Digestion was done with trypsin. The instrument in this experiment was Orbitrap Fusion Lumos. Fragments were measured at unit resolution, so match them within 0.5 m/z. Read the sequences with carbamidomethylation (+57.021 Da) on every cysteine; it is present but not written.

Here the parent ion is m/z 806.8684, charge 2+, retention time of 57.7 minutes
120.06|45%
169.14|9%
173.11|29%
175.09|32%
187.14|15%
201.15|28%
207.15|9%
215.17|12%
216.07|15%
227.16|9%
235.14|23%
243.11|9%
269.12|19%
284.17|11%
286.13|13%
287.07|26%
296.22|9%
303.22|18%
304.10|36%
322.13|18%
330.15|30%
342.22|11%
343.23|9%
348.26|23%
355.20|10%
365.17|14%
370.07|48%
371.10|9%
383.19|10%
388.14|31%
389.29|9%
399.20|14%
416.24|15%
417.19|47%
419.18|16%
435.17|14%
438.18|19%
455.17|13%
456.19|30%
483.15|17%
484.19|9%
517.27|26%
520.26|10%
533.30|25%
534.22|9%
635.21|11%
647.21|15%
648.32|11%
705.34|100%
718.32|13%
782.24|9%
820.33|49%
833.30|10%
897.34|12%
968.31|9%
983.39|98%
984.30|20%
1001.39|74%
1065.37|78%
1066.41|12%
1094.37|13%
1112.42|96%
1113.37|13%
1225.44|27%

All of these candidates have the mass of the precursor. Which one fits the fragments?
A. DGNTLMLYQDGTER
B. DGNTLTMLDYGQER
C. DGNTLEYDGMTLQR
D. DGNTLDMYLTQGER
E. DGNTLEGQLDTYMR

Option C: DGNTLEYDGMTLQR. The matched b and y ions number 9 for A, 7 for B, 13 for C, 7 for D and 7 for E.

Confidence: high, 99%
Identified fragments:
ion	m/z
b2	173.11
y1	175.09
b3-H2O	269.12
y2-NH3	286.13
b3	287.07
y2	303.22
b4-H2O	370.07
b4	388.14
b4 M+1	389.29
y3-NH3	399.20
y3	416.24
b5-H2O	483.15
y4	517.27
y5	648.32
y6	705.34
y7	820.33
y8	983.39
y8 M+1	984.30
y9	1112.42
y9 M+1	1113.37
y10	1225.44